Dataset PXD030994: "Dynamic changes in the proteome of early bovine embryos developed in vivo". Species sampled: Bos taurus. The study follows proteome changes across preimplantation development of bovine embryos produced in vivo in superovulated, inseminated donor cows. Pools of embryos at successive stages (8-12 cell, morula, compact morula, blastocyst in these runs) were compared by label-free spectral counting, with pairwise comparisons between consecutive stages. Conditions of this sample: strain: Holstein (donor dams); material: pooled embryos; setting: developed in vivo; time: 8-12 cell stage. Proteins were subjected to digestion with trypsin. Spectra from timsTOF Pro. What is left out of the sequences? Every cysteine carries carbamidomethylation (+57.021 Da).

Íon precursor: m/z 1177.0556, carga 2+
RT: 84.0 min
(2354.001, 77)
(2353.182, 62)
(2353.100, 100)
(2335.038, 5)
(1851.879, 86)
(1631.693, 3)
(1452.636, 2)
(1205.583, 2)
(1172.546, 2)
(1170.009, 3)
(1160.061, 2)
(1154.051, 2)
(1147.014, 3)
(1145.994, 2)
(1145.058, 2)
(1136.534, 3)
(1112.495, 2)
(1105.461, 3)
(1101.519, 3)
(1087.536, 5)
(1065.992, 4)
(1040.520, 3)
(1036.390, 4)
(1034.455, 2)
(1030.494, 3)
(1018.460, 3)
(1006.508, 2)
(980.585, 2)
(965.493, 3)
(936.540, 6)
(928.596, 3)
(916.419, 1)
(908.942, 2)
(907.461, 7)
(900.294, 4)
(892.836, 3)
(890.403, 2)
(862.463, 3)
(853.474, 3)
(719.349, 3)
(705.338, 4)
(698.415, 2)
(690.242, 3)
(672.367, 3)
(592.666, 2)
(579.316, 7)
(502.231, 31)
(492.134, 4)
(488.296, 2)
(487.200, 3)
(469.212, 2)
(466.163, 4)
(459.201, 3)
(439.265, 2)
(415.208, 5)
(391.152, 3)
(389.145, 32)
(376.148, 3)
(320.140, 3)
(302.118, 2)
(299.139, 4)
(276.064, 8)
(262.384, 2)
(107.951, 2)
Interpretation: DCLIPM[Oxidation]GITSENVAEQFGISR, very likely, 90%
Molecular formula: C99H161N27O35S2 | Calculated mass: 2352.1090 Da | Share of listed intensity explained: 49% | Bond coverage: 6 of 20 | Stretches of unproven order: D1-C2, P5-I8, T9-V13, A14-Q16, F17-R21
Annotation: y5 = 579.316 | y8 +AEQ = 907.461 | y13^2 = 719.349 | y17 = 1851.879 | b2 +DC = 276.064 | b3 +L = 389.145 | b4 +I = 502.231 | b8 = 916.419 | parent-CH4SO^2 = 1145.058 | parent = 2353.100